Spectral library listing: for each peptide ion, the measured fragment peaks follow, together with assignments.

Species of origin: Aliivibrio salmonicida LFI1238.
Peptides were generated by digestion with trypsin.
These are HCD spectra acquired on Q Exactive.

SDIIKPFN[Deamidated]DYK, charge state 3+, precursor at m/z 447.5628
<peaks>
110.072; 145
115.050; 174
120.081; 64 <imm(F)>
129.102; 1000 <y1-H2O>
130.086; 104 <y1-NH3>
131.081; 82
136.076; 166 <imm(Y)>
147.113; 191 <y1>
157.061; 322
171.149; 136
175.071; 200 <a2>
175.119; 68
185.165; 139
199.144; 101
199.180; 137
201.123; 107
203.066; 166 <b2>
213.160; 44
218.150; 79
223.155; 89
242.186; 69
251.150; 163
271.139; 58
310.176; 237 <y2>
340.697; 51
370.208; 49
425.201; 42 <y3>
431.236; 57
475.182; 104 <internal PFN[Deamidated]D>
502.273; 42
519.277; 70
543.328; 45
559.294; 237
560.356; 93
582.360; 44
603.278; 48
632.360; 47
658.363; 76
784.350; 264 <y6>
912.446; 46 <y7>
</peaks>
How sure: 0.95

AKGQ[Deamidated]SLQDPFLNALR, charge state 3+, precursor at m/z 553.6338
<peaks>
115.087; 129
120.081; 373 <b3-H2O 2+>
129.066; 128
129.102; 576
130.086; 121
136.076; 212
147.113; 191
159.076; 175 <internal GQ[Deamidated]-CO>
173.128; 195 <internal SL-CO>
175.119; 366 <y1>
183.149; 244
185.092; 111 <b4-NH3 2+>
187.071; 153 <internal GQ[Deamidated]>
197.128; 199
200.139; 153 <b2>
201.123; 135 <internal SL>
211.144; 96
215.139; 245
217.134; 399 <internal PF-CO>
227.066; 110
244.093; 202 <internal QD>
244.165; 252
245.128; 199 <internal PF>
279.666; 108
288.203; 98 <y2>
299.171; 99 <internal LNA>
359.240; 206 <y3>
415.747; 276 <y7 2+>
473.283; 753 <y4>
503.788; 133
586.320; 142 <b6>
586.366; 1000 <y5>
660.370; 97
685.388; 171
693.319; 171
733.435; 464 <y6>
829.403; 294 <b8>
830.486; 770 <y7>
869.509; 129
945.515; 153 <y8>
</peaks>
How sure: 0.85
Alternatives: AKGQSLQ[Deamidated]DPFLNALR (0.05)

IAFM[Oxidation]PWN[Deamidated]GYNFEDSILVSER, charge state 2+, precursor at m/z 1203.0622
<peaks>
175.119; 455 <y1>
183.149; 156
185.128; 434 <b2>
201.123; 195 <internal SI>
211.144; 222
214.086; 456
229.118; 154
247.108; 116
256.144; 345 <internal PW-CO>
260.197; 160
284.139; 357 <internal PW>
286.139; 167
287.175; 321
295.111; 328 <internal FM[Oxidation]>
299.139; 207
327.133; 145
332.167; 132
332.197; 1000 <b3>
366.148; 157 <internal AFM[Oxidation]>
391.194; 823 <y3>
394.143; 178
399.167; 173 <internal PWN[Deamidated]>
470.334; 649
479.233; 261 <b4>
490.262; 333 <y4>
603.348; 376 <y5>
803.462; 657 <y7>
918.489; 247 <y8>
963.947; 308 <y16 2+>
964.449; 431 <y16 2+ isotope>
1047.534; 258 <y9>
1081.508; 178
1171.562; 214
1194.603; 246 <y10>
1308.645; 277 <y11>
1471.705; 219 <y12>
1528.729; 661 <y13>
1626.738; 163 <y14-NH3>
1643.755; 892 <y14>
1926.888; 488 <y16>
</peaks>
How sure: 0.99